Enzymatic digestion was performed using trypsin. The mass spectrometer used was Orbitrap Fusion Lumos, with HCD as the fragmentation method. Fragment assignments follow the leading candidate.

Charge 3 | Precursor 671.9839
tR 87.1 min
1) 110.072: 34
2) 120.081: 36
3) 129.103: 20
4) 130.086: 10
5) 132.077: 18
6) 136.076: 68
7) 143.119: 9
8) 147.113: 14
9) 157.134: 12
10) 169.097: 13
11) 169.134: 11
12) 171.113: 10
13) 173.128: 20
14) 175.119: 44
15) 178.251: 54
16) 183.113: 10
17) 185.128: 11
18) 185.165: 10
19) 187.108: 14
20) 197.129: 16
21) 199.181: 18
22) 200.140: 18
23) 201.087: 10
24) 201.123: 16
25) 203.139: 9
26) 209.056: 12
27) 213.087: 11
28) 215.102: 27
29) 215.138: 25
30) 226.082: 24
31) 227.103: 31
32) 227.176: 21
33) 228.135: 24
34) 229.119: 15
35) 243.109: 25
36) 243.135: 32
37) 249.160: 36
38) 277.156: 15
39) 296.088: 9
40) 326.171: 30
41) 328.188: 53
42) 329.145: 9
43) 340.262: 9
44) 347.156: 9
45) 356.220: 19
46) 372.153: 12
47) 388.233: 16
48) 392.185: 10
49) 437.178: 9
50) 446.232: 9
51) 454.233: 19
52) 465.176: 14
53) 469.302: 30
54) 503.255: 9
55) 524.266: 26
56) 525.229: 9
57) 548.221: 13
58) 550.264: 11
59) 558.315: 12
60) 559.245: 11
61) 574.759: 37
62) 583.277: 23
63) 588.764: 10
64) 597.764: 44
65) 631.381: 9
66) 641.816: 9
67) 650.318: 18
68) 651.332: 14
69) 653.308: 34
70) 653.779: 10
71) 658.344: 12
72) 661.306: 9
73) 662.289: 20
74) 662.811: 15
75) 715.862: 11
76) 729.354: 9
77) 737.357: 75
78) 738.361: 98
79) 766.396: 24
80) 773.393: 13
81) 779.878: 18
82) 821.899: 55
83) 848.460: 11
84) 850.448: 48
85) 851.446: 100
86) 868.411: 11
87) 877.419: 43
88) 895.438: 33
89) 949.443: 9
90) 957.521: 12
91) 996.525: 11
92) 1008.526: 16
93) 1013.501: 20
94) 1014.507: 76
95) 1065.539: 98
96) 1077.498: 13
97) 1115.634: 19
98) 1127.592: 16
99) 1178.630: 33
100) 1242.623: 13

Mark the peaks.
175.119 [y1], 524.266 [y4], 653.308 [y5], 766.396 [y6], 895.438 [y7], 1008.526 [y8], 1065.539 [y9], 1178.630 [y10], 658.344 [y11++], 715.862 [y12++], 821.899 [y14++], 243.109 [b2], 372.153 [b3], 877.419 [y7-H2O], 226.082 [b2-NH3], 356.220 [internal LEL], 465.176 [internal PDDH], 110.072 [imm(H)], 120.081 [imm(F)]

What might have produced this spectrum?
  NQEPDDHLGLELEFMAR (prob. 0.99)